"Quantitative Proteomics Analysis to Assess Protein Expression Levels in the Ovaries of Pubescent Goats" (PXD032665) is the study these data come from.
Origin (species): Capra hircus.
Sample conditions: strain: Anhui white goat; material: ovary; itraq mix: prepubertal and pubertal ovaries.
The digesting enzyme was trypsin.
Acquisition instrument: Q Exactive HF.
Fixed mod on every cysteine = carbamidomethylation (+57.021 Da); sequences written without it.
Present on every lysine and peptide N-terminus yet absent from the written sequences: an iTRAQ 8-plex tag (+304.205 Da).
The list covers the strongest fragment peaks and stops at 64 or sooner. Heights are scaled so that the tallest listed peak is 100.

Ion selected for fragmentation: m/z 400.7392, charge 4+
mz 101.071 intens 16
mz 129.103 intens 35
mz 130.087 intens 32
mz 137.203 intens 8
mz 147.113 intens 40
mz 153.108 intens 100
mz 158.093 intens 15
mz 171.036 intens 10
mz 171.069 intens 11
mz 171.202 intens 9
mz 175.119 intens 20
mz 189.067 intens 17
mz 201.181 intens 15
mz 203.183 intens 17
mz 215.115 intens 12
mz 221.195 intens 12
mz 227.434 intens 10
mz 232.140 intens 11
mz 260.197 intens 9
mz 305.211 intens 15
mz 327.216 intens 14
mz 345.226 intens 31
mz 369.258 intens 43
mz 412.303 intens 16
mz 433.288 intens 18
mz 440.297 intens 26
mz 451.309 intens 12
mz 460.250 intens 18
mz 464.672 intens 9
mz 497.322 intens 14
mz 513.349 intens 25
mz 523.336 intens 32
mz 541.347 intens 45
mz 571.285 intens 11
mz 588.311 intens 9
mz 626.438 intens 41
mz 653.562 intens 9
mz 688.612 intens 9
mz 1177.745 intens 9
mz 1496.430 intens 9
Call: KQFQDLGR
Probability: 0.99
Modified residues: only the fixed ones; Theoretical neutral mass: 1598.9354 Da; Mass error: -4.8 ppm; Share of listed intensity explained: 29%; Neutral mass: 1598.928 Da
Explained peaks: 175.119 y1 | 232.140 y2 | 345.226 y3 | 460.250 y4 | 588.311 y5 | 369.258 b1 2+ | 433.288 b2 2+ | 158.093 y1-NH3 | 215.115 y2-NH3 | 327.216 y3-H2O | 571.285 y5-NH3 | 101.071 Imm-Q | 305.211 intact tag